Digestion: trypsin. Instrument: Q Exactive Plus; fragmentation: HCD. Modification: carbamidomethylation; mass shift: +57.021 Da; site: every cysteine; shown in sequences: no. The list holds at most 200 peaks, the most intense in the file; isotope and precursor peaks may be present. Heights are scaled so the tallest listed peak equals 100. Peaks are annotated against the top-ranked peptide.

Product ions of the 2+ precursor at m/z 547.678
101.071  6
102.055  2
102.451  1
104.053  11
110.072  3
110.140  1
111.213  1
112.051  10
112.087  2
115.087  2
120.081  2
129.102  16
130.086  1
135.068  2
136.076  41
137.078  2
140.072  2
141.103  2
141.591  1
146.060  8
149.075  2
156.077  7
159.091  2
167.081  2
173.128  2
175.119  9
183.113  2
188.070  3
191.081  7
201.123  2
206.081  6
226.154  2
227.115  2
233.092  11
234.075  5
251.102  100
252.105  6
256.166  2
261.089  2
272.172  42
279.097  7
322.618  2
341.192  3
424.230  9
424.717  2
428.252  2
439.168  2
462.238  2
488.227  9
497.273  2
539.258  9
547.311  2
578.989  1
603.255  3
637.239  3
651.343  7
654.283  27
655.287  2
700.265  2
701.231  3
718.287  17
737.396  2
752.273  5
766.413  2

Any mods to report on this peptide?
Yes, it bears oxidation on M5 and phosphorylation on S6.

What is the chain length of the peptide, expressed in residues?
The peptide is 8 residues long.

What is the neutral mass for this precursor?
Neutral mass: 1093.341 Da; formula: (m/z − 1.00728) × 2.

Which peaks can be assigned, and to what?
* 104.053 = imm M
* 112.087 = imm R-NH3
* 136.076 = imm Y
* 137.078 = imm Y isotope
* 175.119 = y1
* 251.102 = a2
* 252.105 = a2 isotope
* 261.089 = b2-H2O
* 272.172 = y2
* 279.097 = b2
* 341.192 = y3-H3PO4
* 439.168 = y3
* 488.227 = y4-H3PO4
* 603.255 = y5-H3PO4
* 701.231 = y5
* 718.287 = y6-H3PO4

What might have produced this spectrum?
DYDDM[Oxidation]S[Phospho]PR - 99%